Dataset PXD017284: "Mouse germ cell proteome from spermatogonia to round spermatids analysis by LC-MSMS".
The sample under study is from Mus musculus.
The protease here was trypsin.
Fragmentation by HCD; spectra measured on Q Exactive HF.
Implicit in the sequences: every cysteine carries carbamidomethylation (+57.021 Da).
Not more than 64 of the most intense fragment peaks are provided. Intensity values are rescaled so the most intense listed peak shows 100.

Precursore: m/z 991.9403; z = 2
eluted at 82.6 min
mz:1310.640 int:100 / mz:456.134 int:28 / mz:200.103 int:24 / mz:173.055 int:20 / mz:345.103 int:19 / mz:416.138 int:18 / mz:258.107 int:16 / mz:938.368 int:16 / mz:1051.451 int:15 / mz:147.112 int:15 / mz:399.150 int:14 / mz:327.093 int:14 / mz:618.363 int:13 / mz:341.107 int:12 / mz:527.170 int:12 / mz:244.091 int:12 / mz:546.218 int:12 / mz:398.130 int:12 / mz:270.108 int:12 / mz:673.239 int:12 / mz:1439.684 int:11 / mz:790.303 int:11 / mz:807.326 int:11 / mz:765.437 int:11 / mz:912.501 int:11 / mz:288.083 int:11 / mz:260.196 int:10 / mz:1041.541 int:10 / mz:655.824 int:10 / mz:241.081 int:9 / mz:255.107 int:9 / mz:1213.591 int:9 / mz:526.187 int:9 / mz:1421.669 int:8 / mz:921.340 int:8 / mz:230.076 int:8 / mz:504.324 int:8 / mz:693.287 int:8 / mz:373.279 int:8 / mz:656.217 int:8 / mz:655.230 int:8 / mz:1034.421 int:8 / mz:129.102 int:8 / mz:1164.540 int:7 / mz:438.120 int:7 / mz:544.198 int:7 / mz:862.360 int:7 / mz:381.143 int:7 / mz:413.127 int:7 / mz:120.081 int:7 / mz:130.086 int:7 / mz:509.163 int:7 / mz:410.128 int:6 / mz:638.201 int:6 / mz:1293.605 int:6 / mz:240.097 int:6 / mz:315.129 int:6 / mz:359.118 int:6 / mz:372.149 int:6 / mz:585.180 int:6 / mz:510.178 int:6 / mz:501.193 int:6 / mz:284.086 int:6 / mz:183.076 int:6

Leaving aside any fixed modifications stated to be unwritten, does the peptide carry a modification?
Modifications to report: none.

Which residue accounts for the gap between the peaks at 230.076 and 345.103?
Measured gap 115.027 versus residue mass 115.027: a match to aspartate (D).

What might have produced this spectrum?
GDGDAQEPGDEFFNMLIK [99%]

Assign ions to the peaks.
- 120.08: immonium F
- 129.10: y1-H2O
- 130.09: y1-NH3
- 147.11: y1
- 173.06: b2
- 200.10: int(AQ)
- 230.08: b3
- 240.10: int(QE-H2O)
- 244.09: int(GDA)
- 258.11: int(QE)
- 260.20: y2
- 270.11: int(PGD)
- 288.08: int(DGD)
- 315.13: int(DAQ)
- 327.09: b4-H2O
- 345.10: b4
- 359.12: int(DGDA)
- 372.15: int(GDAQ)
- 373.28: y3
- 398.13: b5-H2O
- 399.15: int(EPGD)
- 416.14: b5
- 504.32: y4
- 526.19: b6-H2O
- 527.17: b6-NH3
- 544.20: b6
- 546.22: int(PGDEF)
- 618.36: y5
- 655.23: b7-H2O
- 655.82: y11 2+
- 656.22: b7-NH3
- 673.24: b7
- 693.29: int(PGDEFF)
- 765.44: y6
- 912.50: y7
- 1041.54: y8
- 1213.59: y10
- 1293.61: y11-NH3
- 1310.64: y11
- 1421.67: y12-H2O
- 1439.68: y12

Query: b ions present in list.
b2, b3, b4, b5, b6 and b7.

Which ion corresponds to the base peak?
m/z 1310.640 is labelled y11, which refers to the last 11 residues (PGDEFFNMLIK), charge 1+.